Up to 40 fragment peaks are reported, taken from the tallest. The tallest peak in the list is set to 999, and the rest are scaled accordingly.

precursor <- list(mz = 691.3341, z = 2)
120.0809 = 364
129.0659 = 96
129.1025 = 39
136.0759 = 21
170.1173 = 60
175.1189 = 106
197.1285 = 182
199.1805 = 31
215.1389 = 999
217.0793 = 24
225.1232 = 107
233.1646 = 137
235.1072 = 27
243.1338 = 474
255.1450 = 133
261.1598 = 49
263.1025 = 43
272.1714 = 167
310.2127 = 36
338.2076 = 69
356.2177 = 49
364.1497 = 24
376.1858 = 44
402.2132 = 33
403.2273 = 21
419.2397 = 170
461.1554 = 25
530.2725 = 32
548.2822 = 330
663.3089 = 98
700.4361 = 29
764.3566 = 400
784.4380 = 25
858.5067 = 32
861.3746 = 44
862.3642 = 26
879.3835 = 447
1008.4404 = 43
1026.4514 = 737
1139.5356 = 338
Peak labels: 175.1189 is y1 | 272.1714 is y2 | 419.2397 is y3 | 548.2822 is y4 | 663.3089 is y5 | 764.3566 is y6 | 879.3835 is y7 | 1026.4514 is y8 | 1139.5356 is y9 | 243.1338 is b2 | 356.2177 is b3 | 255.1450 is y2-NH3 | 402.2132 is y3-NH3 | 530.2725 is y4-H2O | 861.3746 is y7-H2O | 862.3642 is y7-NH3 | 1008.4404 is y8-H2O | 225.1232 is b2-H2O | 338.2076 is b3-H2O | 215.1389 is a2 | 233.1646 is IF-CO internal | 235.1072 is FD-CO internal | 261.1598 is IF internal | 263.1025 is FD internal | 364.1497 is FDT internal | 376.1858 is IFD internal | 120.0809 is immonium F
Likeliest peptide: EIIFDTDEFPR - 0.99
PTMs: none
Chemical formula: C63H92N14O21
Calculated mass: 1380.6561 Da
Mass error: -1.8 ppm
Bond coverage: 9 of 10
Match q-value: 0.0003
Measured neutral mass: 1380.654 Da
Residues the ladder does not order: E1-I2

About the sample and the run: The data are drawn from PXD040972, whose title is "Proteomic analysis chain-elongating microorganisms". Sample details: organism: Clostridium kluyveri-dominated enrichment culture; material: cell pellet; medium: mineral medium. The proteins were cleaved with trypsin. Instrument: Q Exactive; fragmentation: HCD.